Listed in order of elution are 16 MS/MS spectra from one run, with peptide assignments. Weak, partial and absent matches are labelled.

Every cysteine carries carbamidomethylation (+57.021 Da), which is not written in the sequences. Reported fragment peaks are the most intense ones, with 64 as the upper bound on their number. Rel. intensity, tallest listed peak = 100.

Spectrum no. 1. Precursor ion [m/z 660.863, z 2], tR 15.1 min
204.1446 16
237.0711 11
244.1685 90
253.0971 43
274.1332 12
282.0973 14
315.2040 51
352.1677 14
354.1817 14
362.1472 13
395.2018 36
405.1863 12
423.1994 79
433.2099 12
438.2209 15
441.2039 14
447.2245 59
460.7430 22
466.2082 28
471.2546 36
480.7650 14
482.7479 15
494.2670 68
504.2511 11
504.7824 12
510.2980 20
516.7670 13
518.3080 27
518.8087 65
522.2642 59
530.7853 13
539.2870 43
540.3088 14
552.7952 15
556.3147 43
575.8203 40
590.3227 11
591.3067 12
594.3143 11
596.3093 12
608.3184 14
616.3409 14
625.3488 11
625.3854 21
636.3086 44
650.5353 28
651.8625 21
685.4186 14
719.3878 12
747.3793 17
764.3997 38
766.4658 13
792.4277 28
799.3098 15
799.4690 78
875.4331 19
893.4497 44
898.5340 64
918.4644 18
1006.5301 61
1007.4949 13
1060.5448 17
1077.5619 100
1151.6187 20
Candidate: unidentified

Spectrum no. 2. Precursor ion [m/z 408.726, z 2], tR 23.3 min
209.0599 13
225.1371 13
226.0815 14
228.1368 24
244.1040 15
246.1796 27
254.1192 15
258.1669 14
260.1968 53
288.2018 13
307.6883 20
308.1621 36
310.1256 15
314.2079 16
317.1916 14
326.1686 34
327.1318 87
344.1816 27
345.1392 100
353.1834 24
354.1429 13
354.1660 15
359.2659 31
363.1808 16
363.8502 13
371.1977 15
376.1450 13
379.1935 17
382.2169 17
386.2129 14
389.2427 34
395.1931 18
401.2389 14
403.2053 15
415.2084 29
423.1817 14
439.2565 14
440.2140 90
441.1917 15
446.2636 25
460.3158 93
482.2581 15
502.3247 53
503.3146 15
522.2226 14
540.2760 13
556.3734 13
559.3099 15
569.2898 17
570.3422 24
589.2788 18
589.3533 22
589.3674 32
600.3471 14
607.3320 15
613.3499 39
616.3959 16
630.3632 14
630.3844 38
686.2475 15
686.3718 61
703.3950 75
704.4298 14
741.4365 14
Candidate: not identified

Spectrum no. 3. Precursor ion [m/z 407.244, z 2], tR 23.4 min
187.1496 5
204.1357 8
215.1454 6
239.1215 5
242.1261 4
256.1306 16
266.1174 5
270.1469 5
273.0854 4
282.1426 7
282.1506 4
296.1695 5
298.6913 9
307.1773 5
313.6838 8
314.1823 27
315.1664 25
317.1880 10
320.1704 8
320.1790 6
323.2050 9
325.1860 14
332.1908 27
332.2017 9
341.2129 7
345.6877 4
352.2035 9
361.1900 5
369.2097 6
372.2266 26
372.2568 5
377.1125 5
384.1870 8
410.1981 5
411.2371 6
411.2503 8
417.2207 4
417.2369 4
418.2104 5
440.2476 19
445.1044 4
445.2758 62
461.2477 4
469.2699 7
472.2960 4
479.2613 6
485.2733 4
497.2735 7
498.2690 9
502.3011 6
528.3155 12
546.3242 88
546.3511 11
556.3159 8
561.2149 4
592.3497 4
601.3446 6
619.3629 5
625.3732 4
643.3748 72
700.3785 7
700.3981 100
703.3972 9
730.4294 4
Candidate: LGPTLQGK (0.95)
Annotated peaks:
y_7+: 700.3981
y_5+: 546.3242
y_6+: 643.3748
y_4+: 445.2758
y_3-H2O+: 314.1823
y_3+: 332.1908
y_3-NH3+: 315.1664
int(PTLQ): 440.2476
int(GPT): 256.1306
y_5-H2O+: 528.3155
y_2+: 204.1357
int(PTLQG): 497.2735
b_4+: 369.2097
y_6-H2O+: 625.3732
b_6-H2O+: 592.3497

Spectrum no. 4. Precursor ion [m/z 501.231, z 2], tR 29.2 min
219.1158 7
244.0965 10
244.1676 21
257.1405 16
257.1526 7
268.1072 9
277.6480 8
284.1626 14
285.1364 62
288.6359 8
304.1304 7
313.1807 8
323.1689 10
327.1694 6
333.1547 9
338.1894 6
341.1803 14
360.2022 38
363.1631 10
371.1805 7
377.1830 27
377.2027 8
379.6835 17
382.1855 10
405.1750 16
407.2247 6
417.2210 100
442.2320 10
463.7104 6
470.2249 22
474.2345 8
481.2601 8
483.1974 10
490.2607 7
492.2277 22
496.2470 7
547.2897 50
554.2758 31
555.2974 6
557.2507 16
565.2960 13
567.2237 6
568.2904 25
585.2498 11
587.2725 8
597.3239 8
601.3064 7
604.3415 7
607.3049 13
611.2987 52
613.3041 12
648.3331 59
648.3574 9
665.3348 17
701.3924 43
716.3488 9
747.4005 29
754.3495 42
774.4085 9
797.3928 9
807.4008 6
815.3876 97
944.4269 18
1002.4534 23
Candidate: unknown

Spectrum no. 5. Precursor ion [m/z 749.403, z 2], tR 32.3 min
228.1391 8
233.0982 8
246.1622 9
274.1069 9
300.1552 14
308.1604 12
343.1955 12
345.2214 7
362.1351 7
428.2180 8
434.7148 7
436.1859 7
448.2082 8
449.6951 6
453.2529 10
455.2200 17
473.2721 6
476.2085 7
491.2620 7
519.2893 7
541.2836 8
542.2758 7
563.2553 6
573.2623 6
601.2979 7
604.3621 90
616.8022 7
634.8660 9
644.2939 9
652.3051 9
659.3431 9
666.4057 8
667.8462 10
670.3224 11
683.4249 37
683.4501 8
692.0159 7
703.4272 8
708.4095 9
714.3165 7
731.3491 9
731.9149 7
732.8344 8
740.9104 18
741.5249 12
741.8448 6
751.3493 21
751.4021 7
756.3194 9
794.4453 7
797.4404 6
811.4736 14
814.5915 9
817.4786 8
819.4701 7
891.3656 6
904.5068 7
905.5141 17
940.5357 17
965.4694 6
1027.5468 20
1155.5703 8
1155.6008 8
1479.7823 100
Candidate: QTLQSEQPLQVAR (0.90)
Annotated peaks:
y_6+: 683.4249
y_9+: 1027.5468
y_7+: 811.4736
b_3+: 343.1955
y_10+: 1155.6008
y_7-NH3+: 794.4453
y_3+: 345.2214
y_4+: 473.2721

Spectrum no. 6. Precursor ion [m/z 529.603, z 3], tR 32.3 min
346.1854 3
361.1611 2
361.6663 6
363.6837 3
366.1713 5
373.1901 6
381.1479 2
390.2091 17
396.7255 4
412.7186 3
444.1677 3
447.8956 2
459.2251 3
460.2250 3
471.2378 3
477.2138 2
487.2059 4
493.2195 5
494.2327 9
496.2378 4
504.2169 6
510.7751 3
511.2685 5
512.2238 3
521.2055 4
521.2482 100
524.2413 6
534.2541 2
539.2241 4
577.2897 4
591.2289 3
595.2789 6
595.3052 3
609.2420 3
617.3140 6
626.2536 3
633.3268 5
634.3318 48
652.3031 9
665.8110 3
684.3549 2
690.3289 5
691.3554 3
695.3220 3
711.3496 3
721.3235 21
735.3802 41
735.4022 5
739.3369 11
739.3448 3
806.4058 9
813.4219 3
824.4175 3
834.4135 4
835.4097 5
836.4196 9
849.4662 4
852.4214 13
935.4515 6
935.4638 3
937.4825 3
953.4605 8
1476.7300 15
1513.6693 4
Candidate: LDHQTGSLTIMNTR (0.99)
Annotated peaks:
y_4+: 521.2482
y_5+: 634.3318
y_6+: 735.3802
b_7-H2O+: 721.3235
y_3+: 390.2091
b_8+: 852.4214
b_7+: 739.3369
b_4+: 494.2327
b_6+: 652.3031
b_9+: 953.4605
b_5+: 595.2789
y_4-NH3+: 504.2169
y_5-NH3+: 617.3140
b_3+: 366.1713
b_8-H2O+: 834.4135
a_8+: 824.4175
b_9-H2O+: 935.4638
int(DHQ): 381.1479
b_7-H2O++: 361.1611
b_4-NH3+: 477.2138

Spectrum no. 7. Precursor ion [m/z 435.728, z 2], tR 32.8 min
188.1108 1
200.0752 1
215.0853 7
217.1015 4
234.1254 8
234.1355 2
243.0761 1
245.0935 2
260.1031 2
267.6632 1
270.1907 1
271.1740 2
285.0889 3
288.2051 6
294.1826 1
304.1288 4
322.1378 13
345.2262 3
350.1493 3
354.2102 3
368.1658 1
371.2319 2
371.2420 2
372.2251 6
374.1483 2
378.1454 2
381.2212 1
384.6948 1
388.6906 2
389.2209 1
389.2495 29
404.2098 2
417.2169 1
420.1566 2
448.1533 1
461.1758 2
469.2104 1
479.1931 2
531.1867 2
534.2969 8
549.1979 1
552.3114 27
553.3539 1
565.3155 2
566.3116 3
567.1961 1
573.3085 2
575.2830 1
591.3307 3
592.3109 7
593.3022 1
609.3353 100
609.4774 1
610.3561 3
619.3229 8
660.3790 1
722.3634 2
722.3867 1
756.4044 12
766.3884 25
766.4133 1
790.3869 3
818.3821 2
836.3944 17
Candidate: NFGYTLR (0.95)
Annotated peaks:
y_5+: 609.3353
y_3+: 389.2495
y_4+: 552.3114
int(GYT): 322.1378
y_6+: 756.4044
a_2+: 234.1254
y_4-H2O+: 534.2969
y_5-NH3+: 592.3109
y_2+: 288.2051
y_3-NH3+: 372.2251
int(GYT-H2O): 304.1288
y_5-H2O+: 591.3307
y_2-NH3+: 271.1740
b_2-NH3+: 245.0935
y_3-H2O+: 371.2420
int(FGYT): 469.2104
y_2-H2O+: 270.1907

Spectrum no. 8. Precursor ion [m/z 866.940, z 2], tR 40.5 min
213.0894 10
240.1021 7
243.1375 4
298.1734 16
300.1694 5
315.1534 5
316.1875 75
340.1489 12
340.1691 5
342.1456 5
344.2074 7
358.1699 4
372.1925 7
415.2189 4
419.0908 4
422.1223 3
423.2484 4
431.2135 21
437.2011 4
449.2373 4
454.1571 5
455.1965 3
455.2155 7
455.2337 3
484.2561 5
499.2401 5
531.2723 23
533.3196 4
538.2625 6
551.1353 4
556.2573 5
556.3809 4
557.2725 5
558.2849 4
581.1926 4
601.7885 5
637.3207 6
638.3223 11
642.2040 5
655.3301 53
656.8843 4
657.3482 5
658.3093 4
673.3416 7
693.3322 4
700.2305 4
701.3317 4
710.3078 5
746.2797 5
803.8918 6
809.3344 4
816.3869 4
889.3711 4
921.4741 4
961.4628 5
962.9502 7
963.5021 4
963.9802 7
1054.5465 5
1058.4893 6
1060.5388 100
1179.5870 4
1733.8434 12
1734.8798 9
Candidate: no reliable match

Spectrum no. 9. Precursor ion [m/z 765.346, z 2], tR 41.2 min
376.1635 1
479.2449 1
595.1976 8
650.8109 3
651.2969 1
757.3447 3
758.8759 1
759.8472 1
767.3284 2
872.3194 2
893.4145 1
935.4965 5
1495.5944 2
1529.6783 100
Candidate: unidentified

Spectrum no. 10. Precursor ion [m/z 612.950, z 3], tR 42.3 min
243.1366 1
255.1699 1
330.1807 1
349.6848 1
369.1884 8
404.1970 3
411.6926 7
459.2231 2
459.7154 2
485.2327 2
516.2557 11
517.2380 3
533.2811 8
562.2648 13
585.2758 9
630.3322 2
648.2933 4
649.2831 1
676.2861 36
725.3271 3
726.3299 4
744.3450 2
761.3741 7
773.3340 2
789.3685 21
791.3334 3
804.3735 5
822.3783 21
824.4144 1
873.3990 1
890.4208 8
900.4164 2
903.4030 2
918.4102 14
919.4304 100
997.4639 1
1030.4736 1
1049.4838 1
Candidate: unknown

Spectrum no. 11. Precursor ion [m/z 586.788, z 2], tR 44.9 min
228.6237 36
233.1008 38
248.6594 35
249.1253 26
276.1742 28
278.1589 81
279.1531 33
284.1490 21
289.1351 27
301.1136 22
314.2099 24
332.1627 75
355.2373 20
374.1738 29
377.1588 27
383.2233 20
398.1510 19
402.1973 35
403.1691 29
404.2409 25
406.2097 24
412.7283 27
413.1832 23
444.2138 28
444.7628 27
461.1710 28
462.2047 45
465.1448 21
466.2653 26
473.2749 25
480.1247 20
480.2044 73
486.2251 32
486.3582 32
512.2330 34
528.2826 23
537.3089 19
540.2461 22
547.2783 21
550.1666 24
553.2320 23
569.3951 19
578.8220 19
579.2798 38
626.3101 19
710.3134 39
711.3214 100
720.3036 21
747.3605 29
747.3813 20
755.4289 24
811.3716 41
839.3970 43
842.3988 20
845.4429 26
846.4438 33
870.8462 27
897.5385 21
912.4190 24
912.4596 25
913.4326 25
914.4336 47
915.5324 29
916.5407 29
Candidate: LFTTMVSDMK (0.90)
Annotated peaks:
y_4+: 480.2044
y_4-H2O+: 462.2047
y_7+: 811.3716
y_6+: 710.3134
y_5+: 579.2798
y_8+: 912.4190

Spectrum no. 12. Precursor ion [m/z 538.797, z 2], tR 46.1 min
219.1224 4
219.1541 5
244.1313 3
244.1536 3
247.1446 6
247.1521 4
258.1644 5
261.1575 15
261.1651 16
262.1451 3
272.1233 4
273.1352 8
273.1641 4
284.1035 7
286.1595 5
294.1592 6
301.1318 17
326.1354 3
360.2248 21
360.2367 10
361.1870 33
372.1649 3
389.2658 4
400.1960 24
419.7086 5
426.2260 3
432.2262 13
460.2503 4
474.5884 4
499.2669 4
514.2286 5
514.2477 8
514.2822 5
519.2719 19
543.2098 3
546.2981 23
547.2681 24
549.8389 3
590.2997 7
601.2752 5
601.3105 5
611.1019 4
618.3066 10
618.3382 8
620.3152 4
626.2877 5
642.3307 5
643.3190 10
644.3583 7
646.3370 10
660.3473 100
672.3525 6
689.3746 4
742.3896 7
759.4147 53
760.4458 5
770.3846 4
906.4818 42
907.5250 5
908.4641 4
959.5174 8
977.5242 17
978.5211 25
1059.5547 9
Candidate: VAFVNWVNK (0.99)
Annotated peaks:
y_5+: 660.3473
y_6+: 759.4147
y_7+: 906.4818
int(FVN): 361.1870
int(FVNW): 547.2681
int(VNW): 400.1960
y_4+: 546.2981
y_3+: 360.2248
y_8+: 977.5242
int(NW): 301.1318
y_2+: 261.1575
int(AFVN): 432.2262
y_5-NH3+: 643.3190
int(NW-CO): 273.1352
y_6-NH3+: 742.3896
int(FV): 247.1446
int(VNWV): 499.2669
y_2-NH3+: 244.1313

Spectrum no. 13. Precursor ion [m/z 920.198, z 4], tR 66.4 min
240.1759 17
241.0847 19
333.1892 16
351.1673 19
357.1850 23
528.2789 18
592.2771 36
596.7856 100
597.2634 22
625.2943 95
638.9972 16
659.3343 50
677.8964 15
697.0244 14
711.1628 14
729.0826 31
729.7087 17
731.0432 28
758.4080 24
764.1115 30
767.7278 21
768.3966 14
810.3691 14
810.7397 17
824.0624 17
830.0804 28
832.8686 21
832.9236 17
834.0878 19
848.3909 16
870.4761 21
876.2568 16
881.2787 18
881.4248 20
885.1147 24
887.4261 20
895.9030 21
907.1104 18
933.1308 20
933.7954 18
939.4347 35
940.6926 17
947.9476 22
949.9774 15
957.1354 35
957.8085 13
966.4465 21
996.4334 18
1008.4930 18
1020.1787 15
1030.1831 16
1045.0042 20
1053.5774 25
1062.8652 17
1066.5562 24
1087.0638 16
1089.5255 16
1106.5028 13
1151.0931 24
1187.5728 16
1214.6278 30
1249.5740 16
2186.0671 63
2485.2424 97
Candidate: unidentified

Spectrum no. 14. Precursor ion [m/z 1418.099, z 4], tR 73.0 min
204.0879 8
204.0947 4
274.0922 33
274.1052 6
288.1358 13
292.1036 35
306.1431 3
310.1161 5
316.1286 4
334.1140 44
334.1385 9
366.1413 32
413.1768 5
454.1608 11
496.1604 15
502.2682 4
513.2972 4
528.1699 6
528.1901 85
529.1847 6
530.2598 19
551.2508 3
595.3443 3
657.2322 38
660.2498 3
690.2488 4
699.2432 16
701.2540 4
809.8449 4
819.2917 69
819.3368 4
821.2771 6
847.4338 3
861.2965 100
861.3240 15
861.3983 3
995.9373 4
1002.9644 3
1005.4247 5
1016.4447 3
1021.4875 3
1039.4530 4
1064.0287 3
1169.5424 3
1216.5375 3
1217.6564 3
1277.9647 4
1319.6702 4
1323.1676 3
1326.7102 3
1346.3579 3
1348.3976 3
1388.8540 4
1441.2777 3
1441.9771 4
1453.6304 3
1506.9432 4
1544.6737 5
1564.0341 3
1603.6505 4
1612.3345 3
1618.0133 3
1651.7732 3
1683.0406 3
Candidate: none found

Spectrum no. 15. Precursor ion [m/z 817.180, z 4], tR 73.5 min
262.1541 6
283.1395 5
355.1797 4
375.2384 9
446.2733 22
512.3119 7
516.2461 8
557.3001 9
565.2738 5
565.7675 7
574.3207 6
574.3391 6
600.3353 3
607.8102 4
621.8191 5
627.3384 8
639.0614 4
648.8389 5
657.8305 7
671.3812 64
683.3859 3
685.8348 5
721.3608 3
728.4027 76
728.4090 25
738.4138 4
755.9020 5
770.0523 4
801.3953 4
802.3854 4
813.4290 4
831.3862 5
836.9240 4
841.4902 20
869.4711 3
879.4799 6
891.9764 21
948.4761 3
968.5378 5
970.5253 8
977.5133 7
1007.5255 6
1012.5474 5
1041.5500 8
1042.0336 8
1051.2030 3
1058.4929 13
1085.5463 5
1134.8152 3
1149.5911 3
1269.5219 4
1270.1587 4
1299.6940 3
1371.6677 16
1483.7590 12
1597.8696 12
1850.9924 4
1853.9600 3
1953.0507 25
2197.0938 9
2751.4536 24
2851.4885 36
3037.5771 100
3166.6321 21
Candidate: unidentified

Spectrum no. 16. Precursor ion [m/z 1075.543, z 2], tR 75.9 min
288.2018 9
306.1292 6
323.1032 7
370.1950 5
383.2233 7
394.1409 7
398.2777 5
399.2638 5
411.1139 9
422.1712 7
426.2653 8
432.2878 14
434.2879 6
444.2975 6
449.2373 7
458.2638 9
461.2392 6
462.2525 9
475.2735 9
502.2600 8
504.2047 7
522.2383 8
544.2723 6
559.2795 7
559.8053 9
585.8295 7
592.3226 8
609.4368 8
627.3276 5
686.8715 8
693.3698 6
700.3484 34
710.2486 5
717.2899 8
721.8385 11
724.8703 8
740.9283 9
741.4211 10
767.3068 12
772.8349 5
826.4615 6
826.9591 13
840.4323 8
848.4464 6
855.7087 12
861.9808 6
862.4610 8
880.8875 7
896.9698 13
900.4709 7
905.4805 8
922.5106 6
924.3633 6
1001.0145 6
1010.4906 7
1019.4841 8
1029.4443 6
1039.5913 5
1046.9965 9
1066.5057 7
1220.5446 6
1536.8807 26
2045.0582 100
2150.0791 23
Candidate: unknown

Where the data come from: The sample: extract: PBS wash with protease inhibitors. Protease for the digest: trypsin. The experiment used timsTOF Pro as its mass spectrometer.